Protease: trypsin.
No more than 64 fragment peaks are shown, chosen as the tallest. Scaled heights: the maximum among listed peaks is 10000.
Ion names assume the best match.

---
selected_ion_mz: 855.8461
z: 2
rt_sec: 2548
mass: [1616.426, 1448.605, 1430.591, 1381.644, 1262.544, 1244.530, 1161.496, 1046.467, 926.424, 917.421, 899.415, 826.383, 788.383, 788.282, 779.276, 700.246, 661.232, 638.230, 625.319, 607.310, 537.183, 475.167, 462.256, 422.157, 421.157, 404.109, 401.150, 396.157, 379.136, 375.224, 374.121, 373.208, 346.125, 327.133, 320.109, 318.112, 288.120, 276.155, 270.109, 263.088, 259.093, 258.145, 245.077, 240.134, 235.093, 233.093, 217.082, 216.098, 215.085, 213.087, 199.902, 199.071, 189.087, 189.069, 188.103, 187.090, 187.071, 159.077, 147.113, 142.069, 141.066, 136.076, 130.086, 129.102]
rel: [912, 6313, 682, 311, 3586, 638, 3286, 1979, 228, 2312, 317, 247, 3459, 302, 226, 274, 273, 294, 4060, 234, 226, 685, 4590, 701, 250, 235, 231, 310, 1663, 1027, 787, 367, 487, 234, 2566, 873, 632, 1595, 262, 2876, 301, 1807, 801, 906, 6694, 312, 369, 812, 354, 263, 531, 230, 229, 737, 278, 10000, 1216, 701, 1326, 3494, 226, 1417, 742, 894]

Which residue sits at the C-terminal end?
Lysine, symbol K.

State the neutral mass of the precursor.
In daltons, 1709.678, from (m/z − 1.00728) × 2.

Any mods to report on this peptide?
No reportable modification.

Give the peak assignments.
129.10 [y1-H2O] | 130.09 [y1-NH3] | 136.08 [imm Y] | 147.11 [y1] | 159.08 [int(GE-CO)] | 187.07 [int(GE)] | 189.07 [int(MG)] | 189.09 [int(TD-CO)] | 199.07 [int(TD-H2O)] | 217.08 [int(TD)] | 235.09 [a2] | 245.08 [b2-H2O] | 258.15 [y2-H2O] | 259.09 [int(EE)] | 263.09 [b2] | 270.11 [int(GET-H2O)] | 276.16 [y2] | 288.12 [int(GET)] | 318.11 [int(MGE)] | 320.11 [b3] | 327.13 [int(YY)] | 346.13 [int(ETD)] | 374.12 [int(DEE)] | 375.22 [y3] | 422.16 [int(EEY)] | 462.26 [y4] | 475.17 [int(ETDE)] | 537.18 [int(DEEY)] | 607.31 [y5-H2O] | 625.32 [y5] | 788.38 [y6] | 899.42 [y7-H2O] | 917.42 [y7] | 1046.47 [y8] | 1161.50 [y9] | 1244.53 [y10-H2O] | 1262.54 [y10] | 1430.59 [y12-H2O] | 1448.61 [y12]

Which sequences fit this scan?
MMGETDEEYYSVEK
Chance of being right: 99%

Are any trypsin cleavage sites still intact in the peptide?
Missed cleavages: none.

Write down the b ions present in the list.
b2 and b3.